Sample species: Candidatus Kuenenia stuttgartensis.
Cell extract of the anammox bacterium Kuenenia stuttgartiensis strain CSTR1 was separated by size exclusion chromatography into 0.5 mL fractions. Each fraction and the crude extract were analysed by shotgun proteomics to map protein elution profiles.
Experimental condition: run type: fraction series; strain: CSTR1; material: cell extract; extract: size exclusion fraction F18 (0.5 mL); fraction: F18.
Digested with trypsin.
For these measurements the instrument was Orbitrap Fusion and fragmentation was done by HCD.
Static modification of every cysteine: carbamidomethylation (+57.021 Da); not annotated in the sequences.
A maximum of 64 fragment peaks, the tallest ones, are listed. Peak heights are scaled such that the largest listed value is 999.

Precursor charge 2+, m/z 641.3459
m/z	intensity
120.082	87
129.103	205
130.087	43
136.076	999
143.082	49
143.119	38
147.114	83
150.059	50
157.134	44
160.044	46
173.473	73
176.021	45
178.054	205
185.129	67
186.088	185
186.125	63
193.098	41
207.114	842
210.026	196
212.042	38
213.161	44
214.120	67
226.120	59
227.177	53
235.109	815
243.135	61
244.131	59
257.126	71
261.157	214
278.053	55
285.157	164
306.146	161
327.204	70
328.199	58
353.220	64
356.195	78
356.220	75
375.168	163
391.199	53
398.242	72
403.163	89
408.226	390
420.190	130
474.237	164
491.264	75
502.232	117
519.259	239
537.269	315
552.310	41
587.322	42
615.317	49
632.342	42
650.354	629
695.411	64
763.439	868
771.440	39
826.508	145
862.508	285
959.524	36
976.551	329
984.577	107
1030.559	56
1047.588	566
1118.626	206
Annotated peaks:
imm Y: 136.08
y(6): 763.44
a(2): 207.11
b(2): 235.11
y(5): 650.35
y(9): 1047.59
y(3): 408.23
y(8): 976.55
y(4): 537.27
y(7): 862.51
b(5): 519.26
y(2): 261.16
y(10): 1118.63
y(1)-H2O: 129.10
int(AN): 186.09
int(ANV): 285.16
b(3): 306.15
b(4): 420.19
b(5)-NH3: 502.23
b(4)-NH3: 403.16
imm F: 120.08
y(1): 147.11
int(AANV): 356.20
int(ILE): 356.22
a(5): 491.26
int(ANVI): 398.24
int(AAN): 257.13
int(NVI): 327.20
int(NV): 214.12
int(NV-CO): 186.13
int(LE): 243.14
y(2)-NH3: 244.13
y(9)-NH3: 1030.56
y(3)-NH3: 391.20
int(IL): 227.18
b(6)-NH3: 615.32
int(AA): 143.08
int(VI): 213.16
y(1)-NH3: 130.09
b(6): 632.34
y(8)-NH3: 959.52
Peptide matches:
* YAANVILEFNK (99%)
PTMs: none | Chemical formula: C60H92N14O17 | Calculated monoisotopic mass: 1280.6765 Da | Precursor mass error: +0.6 ppm | Cleavages seen: 10 of 10 | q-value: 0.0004 | Source protein: Orotidine 5'-phosphate decarboxylase (pyrF, Q1Q1G1) | Residues: 55-65 | Order taken from the database: none